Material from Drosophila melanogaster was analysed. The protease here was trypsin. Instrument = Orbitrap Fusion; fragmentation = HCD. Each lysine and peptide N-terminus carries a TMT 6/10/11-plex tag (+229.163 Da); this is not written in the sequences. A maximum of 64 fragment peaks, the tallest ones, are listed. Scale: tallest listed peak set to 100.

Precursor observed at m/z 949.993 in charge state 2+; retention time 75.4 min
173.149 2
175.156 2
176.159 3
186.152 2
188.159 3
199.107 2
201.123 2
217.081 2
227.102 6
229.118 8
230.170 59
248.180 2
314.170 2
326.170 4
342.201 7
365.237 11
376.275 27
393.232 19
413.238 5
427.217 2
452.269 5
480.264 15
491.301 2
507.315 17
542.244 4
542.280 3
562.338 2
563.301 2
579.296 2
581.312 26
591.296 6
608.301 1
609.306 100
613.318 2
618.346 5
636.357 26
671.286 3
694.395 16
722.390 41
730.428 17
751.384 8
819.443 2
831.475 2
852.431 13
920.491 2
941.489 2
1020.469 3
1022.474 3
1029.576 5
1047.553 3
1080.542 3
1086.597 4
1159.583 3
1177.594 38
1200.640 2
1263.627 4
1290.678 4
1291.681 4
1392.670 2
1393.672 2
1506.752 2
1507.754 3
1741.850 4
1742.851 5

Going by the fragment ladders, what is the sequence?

The precursor at m/z 949.993, charge 2+, has a neutral mass of 1897.971 Da.

In the y series, reading runs from the C-terminus and begins at water plus a proton (19.018):
y1 376.275: +357.257 = K(+229.16)
y2 507.315: +131.040 = M
y3 636.357: +129.042 = E
y4 751.384: +115.027 = D
y5 852.431: +101.047 = T
y7 1080.542: +228.111 = possibly D + L/I, or E + V, or M + P
y8 1177.594: +97.052 = P
y9 1290.678: +113.084 = L/I
y11 1506.752: +216.074 = possibly C + L/I, or D + T, or E + S
What is left from the last y ion to MH+: 392.23 = Y with the terminal +229.16

The b-ion series, read from the N-terminus, with a start of 1.007 (one proton):
b1 393.232: +392.225 = Y with the terminal +229.16
b2 480.264: +87.032 = S
b3 609.306: +129.042 = E
b4 722.390: +113.084 = L/I
b5 819.443: +97.053 = P
b7 1047.553: +228.110 = possibly D + L/I, or E + V, or M + P
b9 1263.627: +216.074 = possibly C + L/I, or D + T, or E + S
b10 1392.670: +129.043 = E
From the final b ion to the whole peptide (MH+ minus water): 488.30 = possibly K(+229.16) + M

Putting the steps together: YSELP(228.110 Da)TDEMK. This is not a full sequence. Mass does not tell L from I, so L stands for either.

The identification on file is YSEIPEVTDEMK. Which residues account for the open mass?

228.110 Da is EV, whose residues add up to 228.111.
Whole peptide: calculated 1897.975 Da, measured 1897.971.

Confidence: secure, 99%
Assignments: 199.107 -> internal-PE-CO | 201.123 -> internal-VT | 217.081 -> internal-SE | 227.102 -> internal-PE | 229.118 -> internal-EV | 230.170 -> intact tag | 326.170 -> internal-PEV | 365.237 -> a1 | 376.275 -> y1 | 393.232 -> b1 | 427.217 -> internal-SEIP | 452.269 -> a2 | 480.264 -> b2 | 507.315 -> y2 | 542.244 -> internal-PEVTD | 581.312 -> a3 | 591.296 -> b3-H2O | 609.306 -> b3 | 618.346 -> y3-H2O | 636.357 -> y3 | 671.286 -> internal-PEVTDE | 694.395 -> a4 | 722.390 -> b4 | 751.384 -> y4 | 819.443 -> b5 | 852.431 -> y5 | 1047.553 -> b7 | 1080.542 -> y7 | 1159.583 -> y8-H2O | 1177.594 -> y8 | 1263.627 -> b9 | 1290.678 -> y9 | 1291.681 -> y9+i | 1392.670 -> b10 | 1393.672 -> b10+i | 1506.752 -> y11 | 1507.754 -> y11+i